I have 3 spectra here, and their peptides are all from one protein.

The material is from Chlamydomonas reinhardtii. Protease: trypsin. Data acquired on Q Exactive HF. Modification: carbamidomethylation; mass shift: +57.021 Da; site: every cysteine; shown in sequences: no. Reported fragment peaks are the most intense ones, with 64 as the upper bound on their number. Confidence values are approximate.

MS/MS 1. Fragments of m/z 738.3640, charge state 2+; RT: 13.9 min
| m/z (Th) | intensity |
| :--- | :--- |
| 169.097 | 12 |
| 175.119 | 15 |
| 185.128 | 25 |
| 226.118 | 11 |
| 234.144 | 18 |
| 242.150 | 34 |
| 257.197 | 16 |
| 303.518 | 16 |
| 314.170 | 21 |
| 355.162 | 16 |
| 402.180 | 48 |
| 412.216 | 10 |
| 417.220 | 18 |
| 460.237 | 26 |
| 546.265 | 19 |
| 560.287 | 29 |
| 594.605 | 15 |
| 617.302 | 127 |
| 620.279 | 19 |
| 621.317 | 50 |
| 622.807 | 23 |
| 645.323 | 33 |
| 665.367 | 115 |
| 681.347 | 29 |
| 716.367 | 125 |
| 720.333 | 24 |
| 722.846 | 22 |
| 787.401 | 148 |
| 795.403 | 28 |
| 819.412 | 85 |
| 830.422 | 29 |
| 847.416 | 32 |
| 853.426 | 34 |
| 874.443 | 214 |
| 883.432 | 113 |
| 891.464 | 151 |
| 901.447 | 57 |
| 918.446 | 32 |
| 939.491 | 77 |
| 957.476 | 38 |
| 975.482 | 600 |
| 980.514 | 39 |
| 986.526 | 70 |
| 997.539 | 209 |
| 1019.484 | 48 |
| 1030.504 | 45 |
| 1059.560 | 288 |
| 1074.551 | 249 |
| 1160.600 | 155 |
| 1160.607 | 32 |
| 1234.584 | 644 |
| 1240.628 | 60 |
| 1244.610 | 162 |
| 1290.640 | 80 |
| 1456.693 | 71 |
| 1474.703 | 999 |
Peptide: LQCVTSAVAENQR (99%)
Peak annotations: y1 (175.12) | y3 (417.22) | y4 (546.27) | y5 (617.30) | y6 (716.37) | y7 (787.40) | y8 (874.44) | y9 (975.48) | y10 (1074.55) | y11 (1234.58) | b2 (242.15) | b3 (402.18) | y9-H2O (957.48)

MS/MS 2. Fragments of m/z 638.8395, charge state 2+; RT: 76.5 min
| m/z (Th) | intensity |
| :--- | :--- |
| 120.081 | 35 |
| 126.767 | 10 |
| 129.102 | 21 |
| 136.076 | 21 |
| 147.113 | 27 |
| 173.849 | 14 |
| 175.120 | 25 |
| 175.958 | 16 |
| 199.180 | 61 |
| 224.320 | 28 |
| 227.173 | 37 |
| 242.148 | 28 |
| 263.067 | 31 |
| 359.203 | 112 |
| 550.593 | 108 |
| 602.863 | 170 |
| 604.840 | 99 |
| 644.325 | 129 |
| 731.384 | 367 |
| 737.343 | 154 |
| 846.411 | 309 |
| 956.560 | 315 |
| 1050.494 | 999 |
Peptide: LLGFDWSVPSR (99%)
Peak annotations: y1 (175.12) | y3 (359.20) | y6 (731.38) | y7 (846.41) | y9 (1050.49) | b2 (227.17) | a2 (199.18) | Imm-F (120.08)

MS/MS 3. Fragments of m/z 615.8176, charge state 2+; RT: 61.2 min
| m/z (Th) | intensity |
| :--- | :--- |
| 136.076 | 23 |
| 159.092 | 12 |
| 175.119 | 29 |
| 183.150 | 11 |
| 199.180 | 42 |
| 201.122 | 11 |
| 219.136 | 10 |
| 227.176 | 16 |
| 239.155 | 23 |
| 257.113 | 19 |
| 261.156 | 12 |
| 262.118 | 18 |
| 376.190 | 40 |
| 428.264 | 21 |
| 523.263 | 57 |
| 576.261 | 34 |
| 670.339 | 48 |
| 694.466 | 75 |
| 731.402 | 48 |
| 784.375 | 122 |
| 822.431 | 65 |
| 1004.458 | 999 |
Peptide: LIGYNFFSGGR (99%)
Peak annotations: y1 (175.12) | y4 (376.19) | y5 (523.26) | y7 (784.38) | y9 (1004.46) | b2 (227.18) | a2 (199.18) | internal NF (262.12) | Imm-Y (136.08)

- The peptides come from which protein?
  VWFA domain-containing protein (CHLRE_09g401900v5, A0A2K3DCR6).

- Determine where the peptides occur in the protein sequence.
  LLGFDWSVPSR (207-217), LQCVTSAVAENQR (618-630), LIGYNFFSGGR (699-709).

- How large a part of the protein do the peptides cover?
  Residues covered: 35; residues in the protein: 1276; coverage: 3%.